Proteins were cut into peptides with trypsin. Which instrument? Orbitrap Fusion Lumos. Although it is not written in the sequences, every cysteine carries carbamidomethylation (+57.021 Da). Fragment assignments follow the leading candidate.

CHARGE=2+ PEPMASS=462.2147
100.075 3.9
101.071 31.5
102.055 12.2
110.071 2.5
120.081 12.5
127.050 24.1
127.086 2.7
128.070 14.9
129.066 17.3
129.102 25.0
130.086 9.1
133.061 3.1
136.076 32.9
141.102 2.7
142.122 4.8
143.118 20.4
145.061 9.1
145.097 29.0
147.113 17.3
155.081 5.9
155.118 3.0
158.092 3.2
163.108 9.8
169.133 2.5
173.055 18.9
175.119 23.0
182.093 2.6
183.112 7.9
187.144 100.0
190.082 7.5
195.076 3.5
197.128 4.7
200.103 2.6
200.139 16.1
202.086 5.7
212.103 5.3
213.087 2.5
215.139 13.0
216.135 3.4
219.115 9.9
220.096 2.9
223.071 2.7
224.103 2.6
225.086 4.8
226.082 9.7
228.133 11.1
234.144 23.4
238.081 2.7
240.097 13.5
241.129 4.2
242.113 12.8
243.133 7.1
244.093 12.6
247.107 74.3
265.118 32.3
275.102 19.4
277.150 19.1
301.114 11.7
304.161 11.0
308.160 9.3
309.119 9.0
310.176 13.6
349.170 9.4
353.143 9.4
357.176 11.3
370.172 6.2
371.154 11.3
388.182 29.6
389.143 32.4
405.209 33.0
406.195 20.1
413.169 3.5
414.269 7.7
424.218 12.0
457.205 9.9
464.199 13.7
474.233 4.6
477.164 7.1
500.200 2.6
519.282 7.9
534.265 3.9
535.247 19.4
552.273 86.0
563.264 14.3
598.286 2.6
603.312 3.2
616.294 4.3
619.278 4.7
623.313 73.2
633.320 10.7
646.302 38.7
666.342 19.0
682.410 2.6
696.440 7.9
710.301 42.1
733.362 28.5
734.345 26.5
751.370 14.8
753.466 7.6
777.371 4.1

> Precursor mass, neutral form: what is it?
Applying (m/z − 1.00728) × 2 yields 922.415 Da.

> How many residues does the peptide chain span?
The peptide is 8 residues long.

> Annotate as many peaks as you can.
imm(Q) (101.071) | imm(E) (102.055) | imm(F) (120.081) | a2 (145.061) | y1-NH3 (158.092) | b2 (173.055) | y1 (175.119) | b3 (301.114) | y2 (304.161) | y3-NH3 (388.182) | y3 (405.209) | y4-H2O (534.265) | y4-NH3 (535.247) | y4 (552.273) | y5 (623.313) | y6-H2O (733.362) | y6-NH3 (734.345) | y6 (751.370)

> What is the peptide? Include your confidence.
GDQAFTER
How sure: 0.99

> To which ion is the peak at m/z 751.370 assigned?
Peak m/z 751.370 -> y6: the last 6 residues (QAFTER), charge 1+.

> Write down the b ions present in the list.
b2 and b3.